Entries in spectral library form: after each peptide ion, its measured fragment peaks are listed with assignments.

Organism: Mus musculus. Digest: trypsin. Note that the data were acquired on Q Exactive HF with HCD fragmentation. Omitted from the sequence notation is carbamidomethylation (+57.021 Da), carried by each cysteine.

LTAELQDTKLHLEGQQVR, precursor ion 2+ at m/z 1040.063
107.559=10,
109.879=9,
109.943=9,
110.071=11 imm H,
112.079=8,
112.087=12 imm R-NH3,
129.102=33,
131.399=8,
147.113=18,
158.092=8 y1-NH3,
158.150=9,
175.118=100 y1,
185.164=30,
187.143=15 a2,
197.128=25 b2-H2O,
201.087=24,
213.159=11,
215.138=26 b2,
224.438=8,
225.122=13,
242.149=9,
242.887=8,
246.182=10,
247.018=8,
257.232=8,
268.164=31 b3-H2O,
274.187=15 y2,
286.175=10 b3,
298.711=9,
302.133=24 internal-TAE,
314.172=9 internal-AEL,
387.224=11 a4,
397.205=12 b4-H2O,
415.218=33 b4,
426.034=9,
428.508=11,
587.327=42 y5,
618.089=11,
628.245=13,
646.349=30 y11-NH3++,
647.347=53,
671.262=9,
672.503=19,
672.598=11,
679.618=9,
696.633=11,
708.593=9,
712.440=14,
716.365=20 y6,
752.296=23,
752.452=17,
758.467=11,
764.628=22,
775.669=12,
776.414=12 y13++,
790.801=16,
811.578=14,
811.733=18,
826.111=13,
828.535=14,
829.451=34 y7,
832.927=16,
866.038=15,
866.187=12,
867.039=18,
868.336=13,
874.419=17,
874.567=12,
875.217=14,
879.489=16,
884.266=13,
885.147=16,
890.398=15,
905.044=10,
914.998=13,
916.624=13,
916.776=12,
917.749=14,
920.585=11,
932.416=12,
956.800=15,
959.049=12,
961.031=13,
966.506=66 y8,
971.538=19,
986.901=11,
1005.302=16,
1022.511=11,
1079.586=44 y9,
1207.691=20 y10,
1308.741=34 y11,
1423.752=22 y12,
1551.796=23,
1690.653=14
Estimated confidence: 0.99